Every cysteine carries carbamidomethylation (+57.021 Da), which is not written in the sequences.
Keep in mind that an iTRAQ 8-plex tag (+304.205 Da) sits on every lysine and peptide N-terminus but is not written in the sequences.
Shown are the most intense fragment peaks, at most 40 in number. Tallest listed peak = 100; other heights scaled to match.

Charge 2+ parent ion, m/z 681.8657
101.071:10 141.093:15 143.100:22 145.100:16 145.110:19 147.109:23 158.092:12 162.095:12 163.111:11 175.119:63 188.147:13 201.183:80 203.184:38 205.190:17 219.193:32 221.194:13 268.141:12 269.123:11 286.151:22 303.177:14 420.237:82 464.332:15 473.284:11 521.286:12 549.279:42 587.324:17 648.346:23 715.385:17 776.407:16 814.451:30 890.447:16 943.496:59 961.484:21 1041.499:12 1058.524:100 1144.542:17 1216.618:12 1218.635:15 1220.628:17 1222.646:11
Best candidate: DEVQNAVQR, probability 0.99
PTMs: only the fixed ones | Calculated monoisotopic mass: 1361.7206 Da | Matched intensity: 47% | Cleavages seen: 8 of 8 | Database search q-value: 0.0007 | Source protein: Collagen alpha-3(VI) chain (COL6A3, P12111) | Residues: 1293-1301 | Protein's organism: Homo sapiens | Neutral mass: 1361.717 Da | Residues the ladder does not order: none
Fragment ions:
420.237: b1
175.119: y1
943.496: y8
549.279: b2
814.451: y7
648.346: b3
286.151: y2-17
961.484: b6
587.324: y5
715.385: y6
776.407: b4
890.447: b5
303.177: y2
158.092: y1-17
521.286: a2
473.284: y4
101.071: Imm-Q

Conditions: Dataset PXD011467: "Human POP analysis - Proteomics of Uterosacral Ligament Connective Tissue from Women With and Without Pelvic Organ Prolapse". Species: Homo sapiens. Sample conditions: material: uterosacral ligament connective tissue. Peptides were generated by digestion with trypsin. Data acquired on Q Exactive.